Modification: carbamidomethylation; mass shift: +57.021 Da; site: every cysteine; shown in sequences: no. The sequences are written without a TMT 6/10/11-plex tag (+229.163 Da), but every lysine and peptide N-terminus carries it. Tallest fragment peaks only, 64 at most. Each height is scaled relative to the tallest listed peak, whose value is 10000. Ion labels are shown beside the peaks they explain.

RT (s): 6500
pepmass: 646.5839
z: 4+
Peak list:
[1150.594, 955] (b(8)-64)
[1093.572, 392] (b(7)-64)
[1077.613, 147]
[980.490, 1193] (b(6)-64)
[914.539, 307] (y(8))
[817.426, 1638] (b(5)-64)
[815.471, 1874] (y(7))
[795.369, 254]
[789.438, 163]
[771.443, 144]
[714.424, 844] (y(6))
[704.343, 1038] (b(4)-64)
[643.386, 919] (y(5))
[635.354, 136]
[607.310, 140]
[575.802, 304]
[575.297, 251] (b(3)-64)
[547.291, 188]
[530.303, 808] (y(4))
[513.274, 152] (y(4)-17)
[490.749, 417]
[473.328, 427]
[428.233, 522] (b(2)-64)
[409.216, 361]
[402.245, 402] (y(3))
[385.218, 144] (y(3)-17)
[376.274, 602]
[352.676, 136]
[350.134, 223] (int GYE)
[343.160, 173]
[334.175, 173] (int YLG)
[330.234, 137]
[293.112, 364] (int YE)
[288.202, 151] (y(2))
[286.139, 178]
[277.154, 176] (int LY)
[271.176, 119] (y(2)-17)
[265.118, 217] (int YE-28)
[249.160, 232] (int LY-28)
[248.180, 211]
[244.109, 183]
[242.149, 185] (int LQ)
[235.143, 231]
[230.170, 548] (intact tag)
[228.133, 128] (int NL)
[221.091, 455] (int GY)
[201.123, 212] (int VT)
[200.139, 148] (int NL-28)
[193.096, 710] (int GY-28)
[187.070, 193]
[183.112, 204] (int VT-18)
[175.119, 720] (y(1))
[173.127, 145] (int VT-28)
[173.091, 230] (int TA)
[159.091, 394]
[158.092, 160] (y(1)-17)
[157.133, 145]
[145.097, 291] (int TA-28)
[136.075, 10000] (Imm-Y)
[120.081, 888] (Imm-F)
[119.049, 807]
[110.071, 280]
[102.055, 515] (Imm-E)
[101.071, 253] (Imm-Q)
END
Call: M(ox)DFELYLGYEYVTALQNLR 99%
Mods: oxidation on M1
Elemental formula: C116[13C]4H180N25[15N]O35S
Theoretical neutral mass: 2582.2930 Da
Intensity explained: 82%
Backbone bonds with an ion: 8 of 18
Protein match: Serotransferrin (TF, Q29443)
Protein positions: 332-350
Taxon: Bos taurus
Neutral mass: 2582.306 Da

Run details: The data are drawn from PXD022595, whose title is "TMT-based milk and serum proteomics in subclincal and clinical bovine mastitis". The sample was sourced from Bos taurus. The protease here was trypsin. Which instrument? Q Exactive.